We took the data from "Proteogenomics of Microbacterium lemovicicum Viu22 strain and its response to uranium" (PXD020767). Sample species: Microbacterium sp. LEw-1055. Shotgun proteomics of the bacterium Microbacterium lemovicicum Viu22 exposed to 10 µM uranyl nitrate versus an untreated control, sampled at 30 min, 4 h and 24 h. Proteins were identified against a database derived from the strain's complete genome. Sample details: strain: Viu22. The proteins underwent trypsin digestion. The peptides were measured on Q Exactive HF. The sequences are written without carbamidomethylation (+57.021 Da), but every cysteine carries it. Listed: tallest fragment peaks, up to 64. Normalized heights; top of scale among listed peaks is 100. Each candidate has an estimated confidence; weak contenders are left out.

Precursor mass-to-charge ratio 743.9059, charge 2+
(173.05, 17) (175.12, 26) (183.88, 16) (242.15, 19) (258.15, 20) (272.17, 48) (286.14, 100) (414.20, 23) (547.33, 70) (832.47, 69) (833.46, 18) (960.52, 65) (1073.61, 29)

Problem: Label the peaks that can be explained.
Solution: 175.12 is y1 +R, 272.17 is y2 +P, 547.33 is y4 +KF, 832.47 is y7 +GLD, 960.52 is y8 +Q, 1073.61 is y9 +I, 173.05 is b2 +DG, 286.14 is b3 +L, 414.20 is b4 +Q, 258.15 is a3, 242.15 is internal LQ

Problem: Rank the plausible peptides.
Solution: DGLQIQGLDKFPR 0.99

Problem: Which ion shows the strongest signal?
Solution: The signal at m/z 286.14 corresponds to b3, namely the first 3 residues (DGL), charge 1+.

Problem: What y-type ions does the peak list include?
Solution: y1, y2, y4, y7, y8 and y9.

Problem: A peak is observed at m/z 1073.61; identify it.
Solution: At m/z 1073.61 the ion is y9, which denotes the last 9 residues (IQGLDKFPR), charge 1+.